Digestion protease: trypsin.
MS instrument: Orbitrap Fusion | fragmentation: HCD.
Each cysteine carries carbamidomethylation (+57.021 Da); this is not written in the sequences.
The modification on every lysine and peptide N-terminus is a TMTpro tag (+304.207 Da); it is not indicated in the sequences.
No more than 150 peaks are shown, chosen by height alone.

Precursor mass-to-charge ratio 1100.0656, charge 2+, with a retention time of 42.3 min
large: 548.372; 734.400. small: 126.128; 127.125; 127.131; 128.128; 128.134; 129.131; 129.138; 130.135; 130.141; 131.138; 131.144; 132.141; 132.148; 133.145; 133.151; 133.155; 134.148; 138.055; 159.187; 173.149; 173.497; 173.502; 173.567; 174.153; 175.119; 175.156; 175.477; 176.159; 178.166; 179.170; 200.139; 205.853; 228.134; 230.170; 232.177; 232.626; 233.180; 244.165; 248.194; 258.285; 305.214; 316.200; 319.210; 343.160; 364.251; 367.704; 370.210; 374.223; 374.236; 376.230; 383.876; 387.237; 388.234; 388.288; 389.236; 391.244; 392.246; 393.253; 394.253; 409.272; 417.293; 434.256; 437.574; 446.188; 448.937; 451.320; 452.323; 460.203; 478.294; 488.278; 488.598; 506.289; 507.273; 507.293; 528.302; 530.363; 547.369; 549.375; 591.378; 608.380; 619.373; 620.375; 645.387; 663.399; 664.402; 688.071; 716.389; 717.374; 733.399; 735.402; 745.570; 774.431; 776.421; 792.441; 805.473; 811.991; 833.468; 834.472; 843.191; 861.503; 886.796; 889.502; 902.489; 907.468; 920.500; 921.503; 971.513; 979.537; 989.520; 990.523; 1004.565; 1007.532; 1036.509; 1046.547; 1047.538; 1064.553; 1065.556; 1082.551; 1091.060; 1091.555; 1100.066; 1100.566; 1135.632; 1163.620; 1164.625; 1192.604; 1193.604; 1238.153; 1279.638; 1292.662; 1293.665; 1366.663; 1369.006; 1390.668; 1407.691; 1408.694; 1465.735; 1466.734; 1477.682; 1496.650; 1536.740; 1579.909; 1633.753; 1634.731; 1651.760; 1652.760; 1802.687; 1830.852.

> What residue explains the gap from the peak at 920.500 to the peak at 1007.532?
A difference of 87.032 is observed; it matches serine (S), residue mass 87.032.

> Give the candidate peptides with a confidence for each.
* SNIDVSSGVEDEDPK (prob. 99%)

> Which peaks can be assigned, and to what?
126.128 reporter ion, 127.125 reporter ion, 127.131 reporter ion, 128.128 reporter ion, 128.134 reporter ion, 129.131 reporter ion, 129.138 reporter ion, 130.135 reporter ion, 130.141 reporter ion, 131.138 reporter ion, 131.144 reporter ion, 132.141 reporter ion, 132.148 reporter ion, 133.145 reporter ion, 133.151 reporter ion, 133.155 reporter ion, 134.148 reporter ion, 200.139 int. NI-CO, 228.134 int. NI, 305.214 cleaved tag, 343.160 int. NID, 364.251 a1, 392.246 b1, 393.253 b1+i, 451.320 y1, 452.323 y1+i, 478.294 a2, 488.278 b2-H2O, 506.289 b2, 507.293 b2+i, 530.363 y2-H2O, 548.372 y2, 549.375 y2+i, 591.378 a3, 619.373 b3, 620.375 b3+i, 645.387 y3-H2O, 663.399 y3, 664.402 y3+i, 716.389 b4-H2O, 717.374 b4-NH3, 734.400 b4, 735.402 b4+i, 774.431 y4-H2O, 792.441 y4, 805.473 a5, 833.468 b5, 834.472 b5+i, 902.489 b6-H2O, 907.468 y5, 920.500 b6, 921.503 b6+i, 979.537 a7, 989.520 b7-H2O, 990.523 b7-H2O+i, 1007.532 b7, 1036.509 y6, 1046.547 b8-H2O, 1064.553 b8, 1065.556 b8+i, 1091.060 precursor-H2O^2, 1091.555 precursor-NH3^2, 1100.066 precursor^2, 1100.566 precursor^2+i, 1135.632 a9, 1163.620 b9, 1164.625 b9+i, 1192.604 y8, 1193.604 y8+i, 1279.638 y9, 1292.662 b10, 1293.665 b10+i, 1366.663 y10, 1390.668 b11-NH3, 1407.691 b11, 1408.694 b11+i, 1465.735 y11, 1466.734 y11+i, 1536.740 b12, 1633.753 b13-H2O, 1634.731 b13-NH3, 1651.760 b13, 1652.760 b13+i

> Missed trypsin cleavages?
There are none.

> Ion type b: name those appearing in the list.
b1, b2, b3, b4, b5, b6, b7, b8, b9, b10, b11, b12 and b13.